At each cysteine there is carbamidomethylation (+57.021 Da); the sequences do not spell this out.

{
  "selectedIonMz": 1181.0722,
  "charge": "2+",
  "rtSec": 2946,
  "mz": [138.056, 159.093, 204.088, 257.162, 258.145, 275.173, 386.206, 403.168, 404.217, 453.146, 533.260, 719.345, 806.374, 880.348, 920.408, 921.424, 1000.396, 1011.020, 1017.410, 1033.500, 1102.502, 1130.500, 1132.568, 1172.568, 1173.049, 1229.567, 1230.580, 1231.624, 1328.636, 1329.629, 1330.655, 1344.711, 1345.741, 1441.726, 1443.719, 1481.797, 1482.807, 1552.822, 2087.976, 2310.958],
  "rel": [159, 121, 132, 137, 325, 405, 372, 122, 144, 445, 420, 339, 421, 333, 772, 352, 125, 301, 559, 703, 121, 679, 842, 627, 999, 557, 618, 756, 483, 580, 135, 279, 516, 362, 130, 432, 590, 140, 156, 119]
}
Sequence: YCQ(deam)LENAHLVVINSWEEQK
Confidence: 0.98
Runners-up: none
Elemental formula: C104H157N27O34S | Cleavages seen: 13 of 18 | From protein: Asialoglycoprotein receptor 2 (ASGR2, P07307) | Taxon: Homo sapiens | Residues the ladder does not order: Y1-Q3, L4-N6, Q18-K19
Fragment assignments: y2 275.173; y3 404.217; y4 533.260; y5 719.345; y6 806.374; y7 920.408; y8 1033.500; y9 1132.568; y11 1344.711; y12 1481.797; y13 1552.822; b3 453.146; b7 880.348; b8 1017.410; b9 1130.500; b10 1229.567; b11 1328.636; b12 1441.726; y2-H2O 257.162; y2-NH3 258.145; y3-H2O 386.206; y17-NH3(2+) 1011.020; b8-NH3 1000.396; a9 1102.502; parent-NH3(2+) 1172.568; internal CQ(deam)L 403.168; imm. W 159.093; b10+i 1230.580; b11+i 1329.629; y12+i 1482.807

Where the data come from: organism=Homo sapiens. The protease used was trypsin. Ions fragmented via HCD.